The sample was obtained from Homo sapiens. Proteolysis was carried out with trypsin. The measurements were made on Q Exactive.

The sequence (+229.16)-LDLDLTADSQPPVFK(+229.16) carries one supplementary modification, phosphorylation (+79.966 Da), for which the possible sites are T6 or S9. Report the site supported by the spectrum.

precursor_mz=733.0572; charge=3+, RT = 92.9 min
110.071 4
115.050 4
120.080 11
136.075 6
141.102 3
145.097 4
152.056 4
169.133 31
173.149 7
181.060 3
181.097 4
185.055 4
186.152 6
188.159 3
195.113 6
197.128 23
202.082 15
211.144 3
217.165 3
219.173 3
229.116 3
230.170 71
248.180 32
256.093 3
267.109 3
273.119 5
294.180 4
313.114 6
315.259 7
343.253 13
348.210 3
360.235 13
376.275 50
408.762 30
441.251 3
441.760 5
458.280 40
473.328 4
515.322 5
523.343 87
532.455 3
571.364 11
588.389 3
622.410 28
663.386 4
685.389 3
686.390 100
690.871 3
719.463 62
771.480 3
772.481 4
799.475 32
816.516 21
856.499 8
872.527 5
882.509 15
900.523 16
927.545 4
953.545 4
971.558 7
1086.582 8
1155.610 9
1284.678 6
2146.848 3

Ion(s) b6 at 900.523, b7 at 971.558 and b8 at 1086.582: match for S9, no match for T6. The site is S9, and the peptide is written (+229.16)-LDLDLTADS(+79.97)QPPVFK(+229.16).

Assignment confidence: almost certain
Assigned peaks: b4 = 686.390, y2 = 523.343, tag ion = 230.170, y4 = 719.463, y1 = 376.275, b2 = 458.280, b5 = 799.475, int. PV-CO = 169.133, y5^2+ = 408.762, y3 = 622.410, int. PV = 197.128, y5 = 816.516, b6 = 900.523, b6-H2O = 882.509, b1 = 343.253, y4^2+ = 360.235, b3 = 571.364, imm. F = 120.080, b9-H3PO4 = 1155.610, b8 = 1086.582, b7 = 971.558, a1 = 315.259, int. PP = 195.113, a6 = 872.527, int. PPV = 294.180, y6-NH3 = 927.545, b7-H2O = 953.545, int. PPVF = 441.251, a5 = 771.480, int. DL = 229.116